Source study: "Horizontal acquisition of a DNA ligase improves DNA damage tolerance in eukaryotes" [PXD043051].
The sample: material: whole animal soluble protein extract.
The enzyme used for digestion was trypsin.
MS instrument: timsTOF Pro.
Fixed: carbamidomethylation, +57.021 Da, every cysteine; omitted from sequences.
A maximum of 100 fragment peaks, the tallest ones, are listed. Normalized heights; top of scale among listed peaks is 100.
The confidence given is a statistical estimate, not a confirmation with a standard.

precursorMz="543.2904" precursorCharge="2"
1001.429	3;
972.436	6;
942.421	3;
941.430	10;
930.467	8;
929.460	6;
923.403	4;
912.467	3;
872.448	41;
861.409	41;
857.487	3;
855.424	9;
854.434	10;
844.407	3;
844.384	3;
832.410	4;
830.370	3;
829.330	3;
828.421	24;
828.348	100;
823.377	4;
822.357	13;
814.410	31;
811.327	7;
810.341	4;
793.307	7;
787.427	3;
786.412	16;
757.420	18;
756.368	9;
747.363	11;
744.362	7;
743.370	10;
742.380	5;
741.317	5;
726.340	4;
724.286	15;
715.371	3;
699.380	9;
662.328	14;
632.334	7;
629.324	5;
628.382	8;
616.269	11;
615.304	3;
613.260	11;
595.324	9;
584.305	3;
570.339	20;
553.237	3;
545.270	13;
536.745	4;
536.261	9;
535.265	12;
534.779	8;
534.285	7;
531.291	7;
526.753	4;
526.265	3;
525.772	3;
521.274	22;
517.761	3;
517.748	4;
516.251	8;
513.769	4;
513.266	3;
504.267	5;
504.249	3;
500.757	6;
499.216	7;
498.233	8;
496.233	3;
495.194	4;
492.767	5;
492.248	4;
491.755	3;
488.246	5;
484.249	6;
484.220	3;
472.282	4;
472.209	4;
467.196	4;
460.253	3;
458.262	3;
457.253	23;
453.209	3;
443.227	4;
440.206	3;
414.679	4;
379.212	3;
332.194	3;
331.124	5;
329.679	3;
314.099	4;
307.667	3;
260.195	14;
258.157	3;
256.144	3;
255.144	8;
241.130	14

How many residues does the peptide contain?
The peptide has 10 residues.

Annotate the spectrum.
y5 (457.253); y6 +L (570.339); y7 +E (699.380); y8 +E (828.421); y9^2+ +R (492.767); b2 +TR (258.157); b4 +EE (516.251); b5 +L (629.324); b7 +GG (743.370); b8 +A (814.410); y2-NH3 (255.144); y9-NH3^2+ (484.249); b2-NH3 (241.130); b4-H2O (498.233); b4-NH3 (499.216); b7-NH3 (726.340); a4 (488.246); a7 (715.371); a8 (786.412); parent-H2O^2+ (534.285); parent-NH3^2+ (534.779)

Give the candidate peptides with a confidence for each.
TREELGGAPR [almost certain]

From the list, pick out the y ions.
y5, y6, y7, y8 and y9.

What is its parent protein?
Dynein beta chain, ciliary (EDS130_LOCUS5098, A0A813T3S5, Adineta ricciae), residues 4456 to 4465; number of other genes with the same peptide: 7.

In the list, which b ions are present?
b2, b4, b5, b7 and b8.